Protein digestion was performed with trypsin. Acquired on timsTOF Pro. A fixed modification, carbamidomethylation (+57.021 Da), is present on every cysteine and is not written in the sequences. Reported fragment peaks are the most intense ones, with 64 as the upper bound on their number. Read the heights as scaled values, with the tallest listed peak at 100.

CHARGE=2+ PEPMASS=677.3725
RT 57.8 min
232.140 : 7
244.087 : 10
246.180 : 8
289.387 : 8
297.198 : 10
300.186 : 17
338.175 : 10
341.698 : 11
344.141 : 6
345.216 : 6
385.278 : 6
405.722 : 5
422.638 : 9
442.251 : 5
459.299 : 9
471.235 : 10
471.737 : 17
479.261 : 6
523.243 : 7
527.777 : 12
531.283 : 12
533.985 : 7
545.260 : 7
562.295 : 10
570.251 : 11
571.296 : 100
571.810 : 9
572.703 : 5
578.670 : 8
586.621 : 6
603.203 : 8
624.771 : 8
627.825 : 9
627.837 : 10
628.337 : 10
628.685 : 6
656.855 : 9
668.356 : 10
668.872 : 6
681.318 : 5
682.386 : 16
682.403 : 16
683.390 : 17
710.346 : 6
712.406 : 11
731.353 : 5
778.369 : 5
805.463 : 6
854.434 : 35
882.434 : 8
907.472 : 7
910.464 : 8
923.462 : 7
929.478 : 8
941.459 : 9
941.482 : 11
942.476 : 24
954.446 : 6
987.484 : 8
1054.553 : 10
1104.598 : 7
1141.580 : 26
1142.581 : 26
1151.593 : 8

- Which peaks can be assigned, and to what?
  m/z 571.30: y11++
m/z 854.43: y8
m/z 1142.58: y11 M+1
m/z 1141.58: y11
m/z 300.19: b3
m/z 682.40: y6
m/z 527.78: y10++
m/z 941.48: y9
m/z 341.70: y6++
m/z 562.30: y11-H2O++
m/z 1054.55: y10
m/z 471.24: y9++
m/z 668.36: prec-H2O++
m/z 628.34: y12++ M+1
m/z 627.84: y12++
m/z 923.46: y9-H2O
m/z 232.14: y2
m/z 1104.60: b11-H2O
m/z 668.87: prec-NH3++
m/z 345.22: y3

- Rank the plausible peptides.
  VISLSGDHSIIGR
Confidence in the match: 99%
Alternative assignments: none

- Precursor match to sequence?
  Calc. m/z 677.3779, error -7.9 ppm.